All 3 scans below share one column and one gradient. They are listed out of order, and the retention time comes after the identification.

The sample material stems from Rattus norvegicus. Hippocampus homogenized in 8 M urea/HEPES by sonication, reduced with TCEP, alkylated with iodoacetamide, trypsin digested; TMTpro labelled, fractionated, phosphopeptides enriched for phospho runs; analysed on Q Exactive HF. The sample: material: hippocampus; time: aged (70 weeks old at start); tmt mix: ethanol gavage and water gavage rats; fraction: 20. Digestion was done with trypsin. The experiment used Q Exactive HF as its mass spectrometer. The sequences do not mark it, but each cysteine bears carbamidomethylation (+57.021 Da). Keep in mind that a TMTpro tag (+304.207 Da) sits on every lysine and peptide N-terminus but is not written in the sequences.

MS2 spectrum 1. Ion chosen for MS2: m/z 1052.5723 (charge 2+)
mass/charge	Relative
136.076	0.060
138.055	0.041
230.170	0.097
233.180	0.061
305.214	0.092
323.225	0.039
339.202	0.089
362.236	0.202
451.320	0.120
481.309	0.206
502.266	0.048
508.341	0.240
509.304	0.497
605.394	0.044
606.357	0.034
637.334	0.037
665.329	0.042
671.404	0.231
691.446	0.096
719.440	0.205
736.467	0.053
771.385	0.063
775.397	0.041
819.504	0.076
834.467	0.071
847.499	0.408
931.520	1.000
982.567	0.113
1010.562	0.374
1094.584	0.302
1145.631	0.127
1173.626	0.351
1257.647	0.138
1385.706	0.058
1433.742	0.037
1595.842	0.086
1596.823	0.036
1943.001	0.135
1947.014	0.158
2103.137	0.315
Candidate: GFPLQYYPYYGK
Conf.: 0.99
Peak annotations:
136.076,imm Y
305.214,intact tag
339.202,PLQ internal
362.236,b1
451.320,y1
481.309,a2
502.266,PLQY internal
508.341,y2
509.304,b2
606.357,b3
665.329,PLQYY internal
671.404,y3
691.446,a4
719.440,b4
819.504,a5
834.467,y4
847.499,b5
931.520,y5
982.567,a6
1010.562,b6
1094.584,y6
1145.631,a7
1173.626,b7
1257.647,y7
1385.706,y8
1433.742,b9
1595.842,y10
Elution time: 83.0 minutes

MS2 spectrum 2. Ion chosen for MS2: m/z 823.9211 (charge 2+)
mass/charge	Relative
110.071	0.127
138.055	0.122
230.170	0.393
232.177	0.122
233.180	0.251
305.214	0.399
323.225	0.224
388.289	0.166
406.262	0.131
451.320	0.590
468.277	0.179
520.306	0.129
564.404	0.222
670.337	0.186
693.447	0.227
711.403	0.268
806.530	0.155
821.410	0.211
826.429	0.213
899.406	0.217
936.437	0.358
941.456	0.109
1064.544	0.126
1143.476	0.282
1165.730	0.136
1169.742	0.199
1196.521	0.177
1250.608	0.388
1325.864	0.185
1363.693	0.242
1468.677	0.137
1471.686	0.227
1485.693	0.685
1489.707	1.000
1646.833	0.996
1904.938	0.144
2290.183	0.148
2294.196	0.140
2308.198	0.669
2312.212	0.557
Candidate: TNWDDMEK
Conf.: 0.99
Peak annotations:
305.214,intact tag
406.262,b1
451.320,y1
520.306,b2
711.403,y3
821.410,b4
826.429,y4
936.437,b5
941.456,y5
1196.521,b7
1646.833,precursor
Elution time: 54.4 minutes

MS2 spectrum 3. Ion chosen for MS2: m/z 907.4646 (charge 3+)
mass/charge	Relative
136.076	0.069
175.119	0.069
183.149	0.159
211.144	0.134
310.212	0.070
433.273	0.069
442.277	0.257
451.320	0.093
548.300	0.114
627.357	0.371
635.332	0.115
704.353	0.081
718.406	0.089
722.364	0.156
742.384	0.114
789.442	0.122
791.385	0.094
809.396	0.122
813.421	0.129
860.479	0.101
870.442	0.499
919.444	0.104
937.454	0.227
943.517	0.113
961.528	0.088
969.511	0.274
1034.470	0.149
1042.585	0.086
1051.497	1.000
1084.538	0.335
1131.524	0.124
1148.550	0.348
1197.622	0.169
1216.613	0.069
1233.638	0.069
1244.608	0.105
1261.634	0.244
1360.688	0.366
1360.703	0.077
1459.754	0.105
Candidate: GAN(deam)SSSQNPLVYLDVGADGQPLGR
Conf.: 0.99
Peak annotations:
136.076,imm Y
175.119,y1
183.149,PL-CO internal
211.144,PL internal
310.212,PLV internal
433.273,b2
442.277,y4
548.300,b3
627.357,y6
635.332,b4
704.353,b5-H2O
722.364,b5
742.384,y7
791.385,b6-H2O
809.396,b6
813.421,y8
870.442,y9
919.444,b7-H2O
937.454,b7
969.511,y10
1034.470,b8-NH3
1051.497,b8
1084.538,y11
1131.524,b9-NH3
1148.550,b9
1197.622,y12
1233.638,a10
1244.608,b10-NH3
1261.634,b10
1360.688,y13
1360.703,b11
1459.754,y14
Elution time: 89.9 minutes